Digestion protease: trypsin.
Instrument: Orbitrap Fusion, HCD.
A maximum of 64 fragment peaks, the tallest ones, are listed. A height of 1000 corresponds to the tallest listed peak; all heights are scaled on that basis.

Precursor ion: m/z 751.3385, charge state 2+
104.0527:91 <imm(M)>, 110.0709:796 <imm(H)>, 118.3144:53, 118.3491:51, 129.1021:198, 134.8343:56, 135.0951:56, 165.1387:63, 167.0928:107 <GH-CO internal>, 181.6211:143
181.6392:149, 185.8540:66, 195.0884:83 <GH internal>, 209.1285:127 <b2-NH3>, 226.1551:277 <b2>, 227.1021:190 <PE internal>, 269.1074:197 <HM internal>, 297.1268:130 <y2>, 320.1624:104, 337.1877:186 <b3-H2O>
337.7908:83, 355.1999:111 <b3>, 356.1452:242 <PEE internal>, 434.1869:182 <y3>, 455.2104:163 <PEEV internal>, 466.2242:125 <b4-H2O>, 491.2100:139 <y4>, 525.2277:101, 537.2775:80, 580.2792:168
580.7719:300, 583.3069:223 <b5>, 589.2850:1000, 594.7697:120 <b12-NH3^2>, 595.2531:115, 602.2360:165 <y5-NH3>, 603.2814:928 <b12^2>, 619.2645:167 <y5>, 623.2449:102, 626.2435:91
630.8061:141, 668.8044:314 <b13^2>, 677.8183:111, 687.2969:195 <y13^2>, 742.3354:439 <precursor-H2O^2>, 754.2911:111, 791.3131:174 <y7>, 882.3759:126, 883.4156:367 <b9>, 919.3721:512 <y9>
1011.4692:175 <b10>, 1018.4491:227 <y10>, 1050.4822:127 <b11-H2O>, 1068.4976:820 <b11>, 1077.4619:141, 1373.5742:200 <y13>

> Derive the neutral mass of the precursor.
A neutral mass of 1500.662 Da follows from (m/z − 1.00728) × 2.

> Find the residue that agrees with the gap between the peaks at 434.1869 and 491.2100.
The separation is 57.0231, consistent with glycine (G) at residue mass 57.0215.

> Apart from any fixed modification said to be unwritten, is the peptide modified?
No, none to report.

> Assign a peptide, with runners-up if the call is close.
KPEEVGAGDQGHMF (confidence 99%)

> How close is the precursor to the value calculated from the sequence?
Error -2.8 ppm vs. calculated m/z 751.3406.

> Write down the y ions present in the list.
y2, y3, y4, y5, y7, y9, y10 and y13.

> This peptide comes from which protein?
S-adenosylmethionine synthase 4 (METK4, Q9LUT2), residues 114 to 127.